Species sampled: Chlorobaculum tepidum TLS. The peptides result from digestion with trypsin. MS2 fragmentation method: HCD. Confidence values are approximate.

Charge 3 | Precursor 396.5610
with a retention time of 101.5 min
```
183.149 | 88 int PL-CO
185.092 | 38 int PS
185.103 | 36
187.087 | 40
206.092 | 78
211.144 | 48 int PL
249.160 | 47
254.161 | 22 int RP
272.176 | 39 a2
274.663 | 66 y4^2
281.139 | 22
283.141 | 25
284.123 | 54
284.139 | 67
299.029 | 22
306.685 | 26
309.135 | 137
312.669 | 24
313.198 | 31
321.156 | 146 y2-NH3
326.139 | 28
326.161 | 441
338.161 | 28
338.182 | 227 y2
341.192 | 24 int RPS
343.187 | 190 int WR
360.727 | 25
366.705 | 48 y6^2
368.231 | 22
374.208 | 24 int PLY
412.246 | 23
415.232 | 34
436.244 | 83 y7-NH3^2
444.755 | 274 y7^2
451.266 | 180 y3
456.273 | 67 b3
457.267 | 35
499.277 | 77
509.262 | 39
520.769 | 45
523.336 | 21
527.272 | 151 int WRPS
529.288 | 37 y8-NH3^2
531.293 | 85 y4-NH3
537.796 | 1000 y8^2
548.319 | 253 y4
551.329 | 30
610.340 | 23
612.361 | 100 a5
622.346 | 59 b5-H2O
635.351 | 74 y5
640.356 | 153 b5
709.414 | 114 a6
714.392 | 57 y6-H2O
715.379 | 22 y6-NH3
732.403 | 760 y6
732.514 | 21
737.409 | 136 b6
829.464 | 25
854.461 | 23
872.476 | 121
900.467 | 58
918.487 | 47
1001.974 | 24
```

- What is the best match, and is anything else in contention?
  1. LWRPSPLYR (99%)

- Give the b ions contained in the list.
  b3, b5 and b6.

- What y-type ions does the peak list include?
  y2, y3, y4, y5, y6, y7 and y8.

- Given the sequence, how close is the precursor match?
  Compared with the calculated m/z (396.5610), the error amounts to 0.0 ppm.